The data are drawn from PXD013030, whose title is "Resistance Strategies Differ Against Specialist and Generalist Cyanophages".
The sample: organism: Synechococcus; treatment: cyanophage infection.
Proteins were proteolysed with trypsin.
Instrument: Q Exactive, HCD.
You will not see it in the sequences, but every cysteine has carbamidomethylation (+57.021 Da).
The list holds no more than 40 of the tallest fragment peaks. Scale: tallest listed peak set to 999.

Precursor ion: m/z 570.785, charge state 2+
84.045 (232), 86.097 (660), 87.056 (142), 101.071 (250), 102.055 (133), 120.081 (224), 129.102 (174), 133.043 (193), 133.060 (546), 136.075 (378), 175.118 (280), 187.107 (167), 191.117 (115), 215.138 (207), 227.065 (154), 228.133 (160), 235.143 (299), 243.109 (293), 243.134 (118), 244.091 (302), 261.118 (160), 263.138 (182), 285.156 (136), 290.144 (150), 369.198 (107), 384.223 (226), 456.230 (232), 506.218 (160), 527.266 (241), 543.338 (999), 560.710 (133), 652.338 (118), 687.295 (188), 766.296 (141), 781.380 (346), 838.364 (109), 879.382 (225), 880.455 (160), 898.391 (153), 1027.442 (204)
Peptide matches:
* APLNQQEVQN (high)
Matched intensity: 36%; Bond coverage: 4 of 9; Measured neutral mass: 1139.555 Da
Peak assignments:
84.045 232 immonium E-H2O
86.097 660 immonium L/I
87.056 142 immonium N
101.071 250 immonium Q
102.055 133 immonium E
120.081 224 n/a
129.102 174 n/a
133.043 193 n/a
133.060 546 y1
136.075 378 n/a
175.118 280 n/a
187.107 167 n/a
191.117 115 n/a
215.138 207 n/a
227.065 154 n/a
228.133 160 n/a
235.143 299 n/a
243.109 293 y2-H2O
243.134 118 n/a
244.091 302 y2-NH3
261.118 160 y2
263.138 182 n/a
285.156 136 n/a
290.144 150 n/a
369.198 107 n/a
384.223 226 n/a
456.230 232 n/a
506.218 160 n/a
527.266 241 n/a
543.338 999 n/a
560.710 133 n/a
652.338 118 b6
687.295 188 n/a
766.296 141 n/a
781.380 346 b7
838.364 109 n/a
879.382 225 n/a
880.455 160 b8
898.391 153 n/a
1027.442 204 n/a